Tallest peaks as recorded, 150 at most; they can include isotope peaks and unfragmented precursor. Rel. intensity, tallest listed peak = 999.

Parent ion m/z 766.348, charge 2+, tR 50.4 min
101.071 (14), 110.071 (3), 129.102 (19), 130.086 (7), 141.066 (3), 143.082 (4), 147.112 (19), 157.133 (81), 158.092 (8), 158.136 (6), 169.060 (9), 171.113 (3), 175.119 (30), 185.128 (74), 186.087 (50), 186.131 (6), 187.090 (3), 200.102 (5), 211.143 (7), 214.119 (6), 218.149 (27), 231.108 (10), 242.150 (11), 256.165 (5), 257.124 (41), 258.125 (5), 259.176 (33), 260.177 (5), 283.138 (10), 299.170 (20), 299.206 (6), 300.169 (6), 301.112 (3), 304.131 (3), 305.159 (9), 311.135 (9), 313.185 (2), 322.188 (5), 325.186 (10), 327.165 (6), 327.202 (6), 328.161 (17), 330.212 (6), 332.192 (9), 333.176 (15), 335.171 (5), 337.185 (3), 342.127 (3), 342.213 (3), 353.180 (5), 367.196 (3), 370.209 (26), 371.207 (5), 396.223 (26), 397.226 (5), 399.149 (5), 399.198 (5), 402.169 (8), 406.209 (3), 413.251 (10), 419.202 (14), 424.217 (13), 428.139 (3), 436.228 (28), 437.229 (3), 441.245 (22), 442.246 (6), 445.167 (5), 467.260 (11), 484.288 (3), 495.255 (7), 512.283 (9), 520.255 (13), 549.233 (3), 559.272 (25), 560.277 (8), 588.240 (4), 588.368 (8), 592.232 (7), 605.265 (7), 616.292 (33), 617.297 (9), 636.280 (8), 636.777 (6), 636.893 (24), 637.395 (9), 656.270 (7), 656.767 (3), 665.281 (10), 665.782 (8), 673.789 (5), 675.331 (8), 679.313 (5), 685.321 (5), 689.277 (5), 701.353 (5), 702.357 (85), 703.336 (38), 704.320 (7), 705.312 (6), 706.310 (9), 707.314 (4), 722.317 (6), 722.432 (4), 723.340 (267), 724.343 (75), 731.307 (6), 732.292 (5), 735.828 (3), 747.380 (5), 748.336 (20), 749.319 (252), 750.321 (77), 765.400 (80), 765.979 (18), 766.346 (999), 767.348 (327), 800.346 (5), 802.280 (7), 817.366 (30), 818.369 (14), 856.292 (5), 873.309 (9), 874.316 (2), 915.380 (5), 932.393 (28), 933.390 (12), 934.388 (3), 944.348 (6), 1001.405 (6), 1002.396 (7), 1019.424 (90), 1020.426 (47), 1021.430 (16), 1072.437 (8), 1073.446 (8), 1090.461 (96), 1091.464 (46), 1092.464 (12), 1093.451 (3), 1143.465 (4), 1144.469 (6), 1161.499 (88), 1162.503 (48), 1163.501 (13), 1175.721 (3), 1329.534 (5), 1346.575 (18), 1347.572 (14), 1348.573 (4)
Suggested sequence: ALGQAASDNSGPEDAK with an M+1 precursor, highly likely
PTMs: none; Elemental formula: C61H99N19O27; Calculated mass: 1529.6958 Da; Bond coverage: 12 of 15
Annotation:
- Q immonium, 101.071
- y1-H2O, 129.102
- y1-NH3, 130.086
- y1, 147.112
- a2, 157.133
- a2 M+1, 158.136
- b2, 185.128
- b2 M+1, 186.131
- y2, 218.149
- b3, 242.150
- GQA internal, 257.124
- GQA internal M+1, 258.125
- LGQ internal, 299.170
- GQAA internal, 328.161
- y3, 333.176
- PED internal, 342.127
- a4, 342.213
- b4-NH3, 353.180
- b4, 370.209
- GPED internal, 399.149
- a5, 413.251
- b5-NH3, 424.217
- b5, 441.245
- b5 M+1, 442.246
- a6, 484.288
- b6-NH3, 495.255
- b6, 512.283
- y5, 559.272
- y5 M+1, 560.277
- y6, 616.292
- y6 M+1, 617.297
- y13-H2O(2+), 636.280
- y13-H2O(2+) M+1, 636.777
- y14-NH3(2+), 665.281
- y14-NH3(2+) M+1, 665.782
- y14(2+), 673.789
- y8-NH3, 800.346
- y8, 817.366
- y8 M+1, 818.369
- y9, 932.393
- y9 M+1, 933.390
- y9 M+2, 934.388
- y10-H2O, 1001.405
- y10-NH3, 1002.396
- y10, 1019.424
- y10 M+1, 1020.426
- y10 M+2, 1021.430
- y11, 1090.461
- y11 M+1, 1091.464
- y11 M+2, 1092.464
- y12-NH3, 1144.469
- y12, 1161.499
- y12 M+1, 1162.503
- y12 M+2, 1163.501
- y14, 1346.575
- y14 M+1, 1347.572
- y14 M+2, 1348.573

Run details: The biological source of the sample is Homo sapiens. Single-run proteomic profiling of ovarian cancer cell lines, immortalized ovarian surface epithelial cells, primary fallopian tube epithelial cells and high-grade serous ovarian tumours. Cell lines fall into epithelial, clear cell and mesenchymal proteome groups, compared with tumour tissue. Enzyme: trypsin. Method used for fragmentation: HCD.